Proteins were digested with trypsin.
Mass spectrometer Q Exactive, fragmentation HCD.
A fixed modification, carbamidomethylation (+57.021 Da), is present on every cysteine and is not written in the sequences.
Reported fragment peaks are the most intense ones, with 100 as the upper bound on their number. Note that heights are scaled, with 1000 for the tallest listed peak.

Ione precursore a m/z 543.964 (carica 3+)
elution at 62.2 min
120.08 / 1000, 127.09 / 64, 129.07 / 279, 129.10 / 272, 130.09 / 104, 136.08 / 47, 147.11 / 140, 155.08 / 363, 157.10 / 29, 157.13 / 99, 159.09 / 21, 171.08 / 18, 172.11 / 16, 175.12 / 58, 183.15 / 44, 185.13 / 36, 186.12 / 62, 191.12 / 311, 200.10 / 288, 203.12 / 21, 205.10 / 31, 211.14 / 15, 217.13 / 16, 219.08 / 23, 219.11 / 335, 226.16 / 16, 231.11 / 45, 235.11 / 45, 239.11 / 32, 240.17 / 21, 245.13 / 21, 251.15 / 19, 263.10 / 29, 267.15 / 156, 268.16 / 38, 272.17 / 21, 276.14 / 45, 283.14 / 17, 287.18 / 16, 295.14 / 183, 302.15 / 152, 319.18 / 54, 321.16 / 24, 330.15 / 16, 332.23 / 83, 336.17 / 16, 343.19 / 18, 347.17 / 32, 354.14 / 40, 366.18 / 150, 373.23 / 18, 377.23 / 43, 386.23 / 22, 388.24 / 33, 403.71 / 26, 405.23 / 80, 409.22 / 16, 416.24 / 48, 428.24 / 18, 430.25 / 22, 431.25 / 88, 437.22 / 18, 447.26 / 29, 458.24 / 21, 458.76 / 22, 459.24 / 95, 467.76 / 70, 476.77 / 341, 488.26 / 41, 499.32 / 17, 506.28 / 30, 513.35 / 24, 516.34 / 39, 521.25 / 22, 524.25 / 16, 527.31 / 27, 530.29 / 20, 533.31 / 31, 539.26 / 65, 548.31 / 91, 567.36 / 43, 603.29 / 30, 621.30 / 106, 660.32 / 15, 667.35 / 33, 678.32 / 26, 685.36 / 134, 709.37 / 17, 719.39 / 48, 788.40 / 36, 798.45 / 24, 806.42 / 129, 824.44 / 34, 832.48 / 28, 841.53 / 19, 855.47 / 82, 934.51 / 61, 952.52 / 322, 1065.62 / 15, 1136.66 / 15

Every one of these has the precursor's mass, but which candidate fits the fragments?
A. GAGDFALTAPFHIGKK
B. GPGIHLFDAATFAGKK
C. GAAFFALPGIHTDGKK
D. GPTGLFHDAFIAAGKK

GAAFFALPGIHTDGKK, listed as C. b and y ion matches: 3 for A, 3 for B, 17 for C and 3 for D.

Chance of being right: 99%
Ion assignments:
  120.08 imm. F
  127.09 internal PG-CO
  129.07 b2
  129.10 y1-H2O
  130.09 y1-NH3
  147.11 y1
  155.08 internal PG
  157.13 internal AL-CO
  172.11 a3
  183.15 internal LP-CO
  185.13 internal AL
  186.12 internal GK
  191.12 internal AF-CO
  200.10 b3
  211.14 internal LP
  219.11 internal AF
  239.11 internal HT
  251.15 internal IH
  267.15 internal FF-CO
  268.16 internal LPG
  295.14 internal FF
  319.18 a4
  332.23 y3
  343.19 y6 2+
  347.17 b4
  354.14 internal HTD
  366.18 internal AFF
  405.23 internal PGIH
  409.22 internal GIHT
  428.24 y8 2+
  437.22 internal AAFF
  447.26 y4
  467.76 y9-H2O 2+
  476.77 y9 2+
  506.28 internal PGIHT
  530.29 y5-H2O
  533.31 y10 2+
  548.31 y5
  621.30 internal PGIHTD
  667.35 y6-H2O
  685.36 y6
  798.45 y7
  855.47 y8
  934.51 y9-H2O
  952.52 y9
  1065.62 y10
  1136.66 y11